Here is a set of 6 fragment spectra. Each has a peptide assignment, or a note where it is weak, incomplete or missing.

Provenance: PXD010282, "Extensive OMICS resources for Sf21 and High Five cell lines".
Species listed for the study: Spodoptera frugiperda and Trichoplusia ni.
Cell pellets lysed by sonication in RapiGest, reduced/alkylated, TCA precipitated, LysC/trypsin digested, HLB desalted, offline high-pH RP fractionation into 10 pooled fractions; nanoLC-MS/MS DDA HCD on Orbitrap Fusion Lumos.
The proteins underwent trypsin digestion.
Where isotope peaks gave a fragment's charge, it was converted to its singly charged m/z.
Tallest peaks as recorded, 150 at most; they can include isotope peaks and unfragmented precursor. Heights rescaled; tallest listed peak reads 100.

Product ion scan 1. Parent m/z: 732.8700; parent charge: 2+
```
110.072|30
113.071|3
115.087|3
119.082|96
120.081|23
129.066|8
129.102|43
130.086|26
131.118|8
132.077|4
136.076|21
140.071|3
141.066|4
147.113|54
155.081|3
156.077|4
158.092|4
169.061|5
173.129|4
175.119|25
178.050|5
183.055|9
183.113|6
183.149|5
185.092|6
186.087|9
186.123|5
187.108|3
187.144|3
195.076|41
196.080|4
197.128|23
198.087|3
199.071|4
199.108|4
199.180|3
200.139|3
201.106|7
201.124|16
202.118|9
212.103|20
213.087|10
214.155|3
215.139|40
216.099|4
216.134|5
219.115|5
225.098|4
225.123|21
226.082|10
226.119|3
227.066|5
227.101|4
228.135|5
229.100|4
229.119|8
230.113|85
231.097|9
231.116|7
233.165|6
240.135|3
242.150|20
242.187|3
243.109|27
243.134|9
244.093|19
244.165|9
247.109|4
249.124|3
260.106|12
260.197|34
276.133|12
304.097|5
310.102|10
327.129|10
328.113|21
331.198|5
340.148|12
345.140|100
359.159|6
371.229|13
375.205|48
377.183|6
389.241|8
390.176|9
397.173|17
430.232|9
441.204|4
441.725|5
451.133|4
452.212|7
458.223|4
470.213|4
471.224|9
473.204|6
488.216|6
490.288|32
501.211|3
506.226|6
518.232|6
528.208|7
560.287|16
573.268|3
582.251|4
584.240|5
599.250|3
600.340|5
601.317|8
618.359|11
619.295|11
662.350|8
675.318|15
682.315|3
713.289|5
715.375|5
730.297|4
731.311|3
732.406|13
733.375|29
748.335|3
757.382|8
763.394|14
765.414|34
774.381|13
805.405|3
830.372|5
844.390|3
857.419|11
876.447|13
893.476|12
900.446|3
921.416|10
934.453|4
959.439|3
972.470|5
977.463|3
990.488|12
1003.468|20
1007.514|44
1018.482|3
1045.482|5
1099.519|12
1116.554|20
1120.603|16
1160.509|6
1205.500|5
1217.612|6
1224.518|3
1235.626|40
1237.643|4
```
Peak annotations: 147.113 is y1, 260.197 is y2, 389.241 is y3, 490.288 is y4, 765.414 is y6, 893.476 is y7, 1007.514 is y8, 1120.603 is y9, 1235.626 is y10, 230.113 is b2, 345.140 is b3, 458.223 is b4, 129.102 is y1-H2O, 130.086 is y1-NH3, 242.187 is y2-H2O, 371.229 is y3-H2O, 600.340 is y5-H2O, 601.317 is y5-NH3, 876.447 is y7-NH3, 990.488 is y8-NH3, 1217.612 is y10-H2O, 212.103 is b2-H2O, 213.087 is b2-NH3, 327.129 is b3-H2O, 328.113 is b3-NH3, 682.315 is b6-H2O, 830.372 is b7-NH3, 202.118 is a2, 430.232 is a4, 359.159 is QTE internal, 377.183 is FQT internal, 390.176 is NQF internal, 506.226 is FQTE internal, 518.232 is NQFQ internal, 120.081 is Imm-F, 231.116 is b2 13C
Top candidate: TQDINQFQTEIK
Assignment confidence: almost certain, 99%
Modified residues: none | Molecular formula: C63H101N17O23 | Calculated monoisotopic mass: 1463.7256 Da | Cleavages seen: 9 of 11 | Measured neutral mass: 1463.725 Da

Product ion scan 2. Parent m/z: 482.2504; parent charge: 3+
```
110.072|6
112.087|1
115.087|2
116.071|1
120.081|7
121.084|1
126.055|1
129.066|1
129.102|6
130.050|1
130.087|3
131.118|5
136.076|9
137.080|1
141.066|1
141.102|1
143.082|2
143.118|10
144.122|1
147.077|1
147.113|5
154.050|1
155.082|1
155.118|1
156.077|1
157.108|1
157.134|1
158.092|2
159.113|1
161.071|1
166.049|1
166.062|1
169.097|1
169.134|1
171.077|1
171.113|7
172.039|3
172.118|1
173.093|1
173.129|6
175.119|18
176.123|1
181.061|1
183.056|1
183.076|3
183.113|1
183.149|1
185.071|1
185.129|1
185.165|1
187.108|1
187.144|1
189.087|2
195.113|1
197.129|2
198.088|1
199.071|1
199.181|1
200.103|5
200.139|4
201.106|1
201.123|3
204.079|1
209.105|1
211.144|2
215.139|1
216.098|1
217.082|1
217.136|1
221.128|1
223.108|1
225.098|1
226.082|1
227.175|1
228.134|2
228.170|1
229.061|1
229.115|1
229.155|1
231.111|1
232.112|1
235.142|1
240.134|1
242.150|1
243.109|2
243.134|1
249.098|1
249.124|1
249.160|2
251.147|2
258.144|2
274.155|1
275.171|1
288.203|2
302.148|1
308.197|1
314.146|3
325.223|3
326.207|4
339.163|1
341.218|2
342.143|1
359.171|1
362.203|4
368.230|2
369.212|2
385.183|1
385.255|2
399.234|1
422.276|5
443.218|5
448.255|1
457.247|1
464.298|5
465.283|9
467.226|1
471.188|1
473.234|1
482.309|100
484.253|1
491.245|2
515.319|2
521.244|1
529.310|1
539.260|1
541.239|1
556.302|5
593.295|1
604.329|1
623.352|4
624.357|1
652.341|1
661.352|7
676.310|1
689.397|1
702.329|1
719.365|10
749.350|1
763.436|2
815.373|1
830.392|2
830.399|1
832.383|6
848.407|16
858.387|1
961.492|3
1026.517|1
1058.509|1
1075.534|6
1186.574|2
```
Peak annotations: 175.119 is y1, 443.218 is y3, 556.302 is y4, 719.365 is y5, 848.407 is y6, 961.492 is y7, 1075.534 is y8, 171.113 is b2, 242.150 is b3, 484.253 is b5, 157.108 is y1-H2O, 158.092 is y1-NH3, 830.399 is y6-H2O, 1058.509 is y8-NH3, 1186.574 is y9-NH3, 593.295 is y9-H2O^2+, 467.226 is b5-NH3, 143.118 is a2, 314.146 is AQN internal, 385.183 is AAQN internal, 110.072 is Imm-H, 112.087 is Imm-R-NH3, 136.076 is Imm-Y, 137.080 is Imm-Y 13C, 144.122 is a2 13C, 172.118 is b2 13C, 176.123 is y1 13C
Top candidate: VAAQNIEYLMHR
Assignment confidence: almost certain, 99%
Modified residues: none | Molecular formula: C63H101N19O18S | Calculated monoisotopic mass: 1443.7293 Da | Cleavages seen: 9 of 11 | Measured neutral mass: 1443.729 Da

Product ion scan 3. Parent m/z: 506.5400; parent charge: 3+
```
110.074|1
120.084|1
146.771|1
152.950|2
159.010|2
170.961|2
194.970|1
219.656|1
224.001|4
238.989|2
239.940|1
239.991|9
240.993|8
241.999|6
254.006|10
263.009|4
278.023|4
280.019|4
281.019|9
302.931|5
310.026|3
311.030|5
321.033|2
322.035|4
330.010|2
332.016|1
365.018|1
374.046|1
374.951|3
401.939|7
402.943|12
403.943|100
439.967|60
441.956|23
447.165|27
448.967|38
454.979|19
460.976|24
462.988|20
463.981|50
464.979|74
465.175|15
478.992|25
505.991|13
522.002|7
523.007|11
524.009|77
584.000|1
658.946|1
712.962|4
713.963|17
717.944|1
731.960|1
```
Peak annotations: 447.165 is b3
Top candidate: MEWENDKDYC[Carbamidomethyl]K
Assignment confidence: about even, 60%
Measured neutral mass: 1516.598 Da

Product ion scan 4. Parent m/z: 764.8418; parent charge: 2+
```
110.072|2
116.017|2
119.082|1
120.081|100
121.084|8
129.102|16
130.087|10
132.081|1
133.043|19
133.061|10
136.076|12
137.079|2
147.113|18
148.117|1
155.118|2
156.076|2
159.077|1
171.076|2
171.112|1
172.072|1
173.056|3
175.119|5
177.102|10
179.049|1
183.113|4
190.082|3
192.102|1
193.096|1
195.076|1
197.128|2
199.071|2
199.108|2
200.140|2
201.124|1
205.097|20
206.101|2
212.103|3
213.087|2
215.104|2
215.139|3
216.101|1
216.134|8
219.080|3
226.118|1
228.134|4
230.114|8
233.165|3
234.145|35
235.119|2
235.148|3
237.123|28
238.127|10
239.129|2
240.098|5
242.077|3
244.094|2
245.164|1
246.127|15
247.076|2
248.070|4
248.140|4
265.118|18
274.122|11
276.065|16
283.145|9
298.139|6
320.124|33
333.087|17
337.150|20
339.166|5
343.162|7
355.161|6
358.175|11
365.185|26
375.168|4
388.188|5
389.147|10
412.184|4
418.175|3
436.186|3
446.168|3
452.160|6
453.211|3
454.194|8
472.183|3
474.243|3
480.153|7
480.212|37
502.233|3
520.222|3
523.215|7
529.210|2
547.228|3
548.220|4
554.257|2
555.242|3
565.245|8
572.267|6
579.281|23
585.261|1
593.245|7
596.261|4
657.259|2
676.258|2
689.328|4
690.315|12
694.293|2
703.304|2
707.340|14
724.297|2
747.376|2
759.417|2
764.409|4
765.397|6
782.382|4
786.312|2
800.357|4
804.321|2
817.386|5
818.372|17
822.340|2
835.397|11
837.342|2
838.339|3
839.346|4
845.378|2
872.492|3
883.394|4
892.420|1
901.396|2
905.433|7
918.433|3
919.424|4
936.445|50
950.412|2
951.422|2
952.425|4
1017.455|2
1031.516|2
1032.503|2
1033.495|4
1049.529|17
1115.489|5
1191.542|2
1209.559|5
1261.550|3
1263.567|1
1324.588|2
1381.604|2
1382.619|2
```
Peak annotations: 147.113 is y1, 234.145 is y2, 365.185 is y3, 480.212 is y4, 579.281 is y5, 707.340 is y6, 835.397 is y7, 936.445 is y8, 1049.529 is y9, 1209.559 is y10, 1324.588 is y11, 1381.604 is y12, 205.097 is b2, 320.124 is b3, 480.153 is b4, 694.293 is b6, 822.340 is b7, 950.412 is b8, 129.102 is y1-H2O, 130.087 is y1-NH3, 216.134 is y2-H2O, 689.328 is y6-H2O, 690.315 is y6-NH3, 817.386 is y7-H2O, 818.372 is y7-NH3, 918.433 is y8-H2O, 919.424 is y8-NH3, 1031.516 is y9-H2O, 1032.503 is y9-NH3, 1191.542 is y10-H2O, 177.102 is a2, 452.160 is a4, 173.056 is GD internal, 197.128 is LT-H2O internal, 200.140 is QV-CO internal, 212.103 is TQ-H2O internal, 215.104 is VD internal, 215.139 is LT internal, 219.080 is MS internal, 228.134 is QV internal, 230.114 is TQ internal, 246.127 is C[Carbamidomethyl]L-CO internal, 247.076 is DM internal, 248.070 is DC[Carbamidomethyl]-CO internal, 274.122 is C[Carbamidomethyl]L internal, 276.065 is DC[Carbamidomethyl] internal, 333.087 is GDC[Carbamidomethyl] internal, 343.162 is QVD internal, 358.175 is TQQ internal, 375.168 is C[Carbamidomethyl]LT internal, 389.147 is DC[Carbamidomethyl]L internal, 446.168 is GDC[Carbamidomethyl]L internal, 120.081 is Imm-F, 133.043 is Imm-C(cam), 121.084 is Imm-F 13C, 148.117 is y1 13C, 206.101 is b2 13C, 235.148 is y2 13C, 1382.619 is y12 13C
Top candidate: FGDC[Carbamidomethyl]LTQQVDMSK
Assignment confidence: almost certain, 99%
Modified residues: carbamidomethylation on C4 | Molecular formula: C63H101N17O23S2 | Calculated monoisotopic mass: 1527.6698 Da | Cleavages seen: 12 of 12 | Measured neutral mass: 1527.669 Da

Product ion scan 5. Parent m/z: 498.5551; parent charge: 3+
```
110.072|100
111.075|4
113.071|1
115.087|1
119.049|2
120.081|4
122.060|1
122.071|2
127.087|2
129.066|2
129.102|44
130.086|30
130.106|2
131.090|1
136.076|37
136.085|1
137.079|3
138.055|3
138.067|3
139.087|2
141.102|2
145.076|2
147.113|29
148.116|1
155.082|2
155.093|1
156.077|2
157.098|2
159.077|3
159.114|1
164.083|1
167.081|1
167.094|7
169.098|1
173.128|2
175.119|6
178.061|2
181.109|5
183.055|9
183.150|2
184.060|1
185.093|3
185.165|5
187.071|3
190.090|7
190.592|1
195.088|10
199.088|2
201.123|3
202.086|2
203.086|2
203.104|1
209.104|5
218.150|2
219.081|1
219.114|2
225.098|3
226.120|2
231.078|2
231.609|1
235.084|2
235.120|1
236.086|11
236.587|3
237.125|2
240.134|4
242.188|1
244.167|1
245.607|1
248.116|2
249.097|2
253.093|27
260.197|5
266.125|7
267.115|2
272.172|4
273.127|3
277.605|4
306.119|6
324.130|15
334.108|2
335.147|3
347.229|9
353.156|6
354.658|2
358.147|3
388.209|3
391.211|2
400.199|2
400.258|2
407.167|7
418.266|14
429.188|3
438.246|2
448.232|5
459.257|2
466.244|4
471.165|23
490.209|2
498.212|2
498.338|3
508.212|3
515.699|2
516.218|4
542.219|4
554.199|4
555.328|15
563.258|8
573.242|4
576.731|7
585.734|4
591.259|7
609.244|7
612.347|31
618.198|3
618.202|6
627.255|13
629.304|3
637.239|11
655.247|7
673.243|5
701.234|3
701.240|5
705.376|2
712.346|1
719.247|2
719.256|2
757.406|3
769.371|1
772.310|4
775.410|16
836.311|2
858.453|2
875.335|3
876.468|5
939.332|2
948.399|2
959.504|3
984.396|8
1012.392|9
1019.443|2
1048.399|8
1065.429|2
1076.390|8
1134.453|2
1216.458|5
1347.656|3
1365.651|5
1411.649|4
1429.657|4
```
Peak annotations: 147.113 is y1, 260.197 is y2, 347.229 is y3, 418.266 is y4, 555.328 is y5, 612.347 is y6, 775.410 is y7, 388.209 is y7^2+, 253.093 is b2, 324.130 is b3, 471.165 is b4, 236.086 is b4^2+, 618.202 is b5, 719.247 is b6, 939.332 is b8, 1076.390 is b9, 129.102 is y1-H2O, 130.086 is y1-NH3, 242.188 is y2-H2O, 400.258 is y4-H2O, 201.123 is y4-NH3^2+, 757.406 is y7-H2O, 858.453 is y8-H2O, 235.084 is b2-H2O, 306.119 is b3-H2O, 407.167 is b4-CH4SO, 554.199 is b5-CH4SO, 655.247 is b6-CH4SO, 701.240 is b6-H2O, 875.335 is b8-CH4SO, 1012.392 is b9-CH4SO, 1216.458 is b11-H2O, 225.098 is a2, 1048.399 is a9, 159.077 is AS internal, 167.094 is GH-CO internal, 181.109 is HA-CO internal, 187.071 is DA internal, 195.088 is GH internal, 209.104 is HA internal, 219.081 is AM[Oxidation] internal, 266.125 is GHA internal, 334.108 is DAM[Oxidation] internal, 353.156 is GHAS internal, 429.188 is YGHA internal, 110.072 is Imm-H, 136.076 is Imm-Y, 111.075 is Imm-H 13C, 130.106 is y1-H2O 13C, 131.090 is y1-NH3 13C, 137.079 is Imm-Y 13C, 148.116 is y1 13C, 236.587 is b4^2+ 13C
Top candidate: HDAM[Oxidation]M[Oxidation]TYGHASLK
Assignment confidence: almost certain, 99%
Modified residues: oxidation on M4 and oxidation on M5 | Molecular formula: C62H96N18O21S2 | Calculated monoisotopic mass: 1492.6439 Da | Cleavages seen: 11 of 12 | Measured neutral mass: 1492.643 Da

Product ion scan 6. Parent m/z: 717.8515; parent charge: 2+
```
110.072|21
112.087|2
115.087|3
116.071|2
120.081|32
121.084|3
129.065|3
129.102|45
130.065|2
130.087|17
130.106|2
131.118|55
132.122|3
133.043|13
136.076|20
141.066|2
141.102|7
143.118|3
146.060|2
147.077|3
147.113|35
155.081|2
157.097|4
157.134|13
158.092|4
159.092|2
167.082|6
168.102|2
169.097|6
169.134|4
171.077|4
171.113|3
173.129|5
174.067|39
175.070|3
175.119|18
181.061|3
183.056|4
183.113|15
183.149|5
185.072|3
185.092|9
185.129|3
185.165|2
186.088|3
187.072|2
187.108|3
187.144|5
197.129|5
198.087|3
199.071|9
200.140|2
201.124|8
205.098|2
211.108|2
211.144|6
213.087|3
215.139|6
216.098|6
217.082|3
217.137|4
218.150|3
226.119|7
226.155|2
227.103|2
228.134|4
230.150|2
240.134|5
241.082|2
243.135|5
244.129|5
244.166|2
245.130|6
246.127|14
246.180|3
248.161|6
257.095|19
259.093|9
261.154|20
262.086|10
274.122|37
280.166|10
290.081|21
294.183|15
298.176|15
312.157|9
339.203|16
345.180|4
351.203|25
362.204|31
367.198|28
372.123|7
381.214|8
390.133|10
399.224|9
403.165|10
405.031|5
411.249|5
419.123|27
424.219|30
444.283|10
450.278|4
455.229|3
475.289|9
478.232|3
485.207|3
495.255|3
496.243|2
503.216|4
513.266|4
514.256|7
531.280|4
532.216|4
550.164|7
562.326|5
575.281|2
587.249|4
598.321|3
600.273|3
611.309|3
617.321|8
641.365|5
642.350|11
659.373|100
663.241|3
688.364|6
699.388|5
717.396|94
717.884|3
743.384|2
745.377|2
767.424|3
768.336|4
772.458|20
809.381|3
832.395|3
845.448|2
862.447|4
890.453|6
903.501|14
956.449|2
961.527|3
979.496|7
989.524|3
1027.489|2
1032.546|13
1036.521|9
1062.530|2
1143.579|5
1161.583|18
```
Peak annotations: 147.113 is y1, 261.154 is y2, 362.204 is y3, 475.289 is y4, 562.326 is y5, 659.373 is y6, 772.458 is y7, 903.501 is y8, 1032.546 is y9, 1161.583 is y10, 274.122 is b2, 403.165 is b3, 129.102 is y1-H2O, 130.087 is y1-NH3, 244.129 is y2-NH3, 345.180 is y3-NH3, 641.365 is y6-H2O, 642.350 is y6-NH3, 1143.579 is y10-H2O, 246.127 is a2, 280.166 is LPS-H2O internal, 298.176 is LPS internal, 372.123 is EEM-H2O internal, 390.133 is EEM internal, 399.224 is PSIT internal, 419.123 is C[Carbamidomethyl]EE internal, 503.216 is EEML internal, 513.266 is PSITN internal, 550.164 is C[Carbamidomethyl]EEM internal, 133.043 is Imm-C(cam), 130.106 is y1-H2O 13C
Top candidate: LC[Carbamidomethyl]EEMLPSITNK
Assignment confidence: almost certain, 99%
Modified residues: carbamidomethylation on C2 | Molecular formula: C60H103N15O21S2 | Calculated monoisotopic mass: 1433.6894 Da | Cleavages seen: 10 of 11 | Measured neutral mass: 1433.688 Da